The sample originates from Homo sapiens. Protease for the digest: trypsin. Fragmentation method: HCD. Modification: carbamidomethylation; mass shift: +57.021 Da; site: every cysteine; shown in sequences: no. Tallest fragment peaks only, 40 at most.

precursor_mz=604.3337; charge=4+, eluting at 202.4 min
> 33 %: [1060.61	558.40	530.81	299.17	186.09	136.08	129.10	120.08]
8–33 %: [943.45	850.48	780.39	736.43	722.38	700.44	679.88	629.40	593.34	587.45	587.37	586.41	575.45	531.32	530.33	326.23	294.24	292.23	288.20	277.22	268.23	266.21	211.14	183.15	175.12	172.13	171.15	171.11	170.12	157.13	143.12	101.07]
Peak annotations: y1 = 175.12, y5 = 593.34, y6 = 722.38, y7 = 850.48, y9 = 1060.61, y9^2 = 530.81, y12^2 = 679.88, y13^2 = 736.43, b6 = 780.39, b7 = 943.45, int(IGQ) = 299.17, immonium Q = 101.07, immonium F = 120.08, immonium Y = 136.08
Possible identities:
* FKLDEFYIGQIPLKEVTFAR, highly likely, 90%
Mods: none | Molecular formula: C116H176N26O30 | Calculated mass: 2413.3046 Da | Precursor mass error: +0.5 ppm | Share of listed intensity explained: 42% | From protein: Histone-lysine N-methyltransferase SETD1A (SETD1A, O15047) | Residues: 81-100 | Measured neutral mass: 2413.306 Da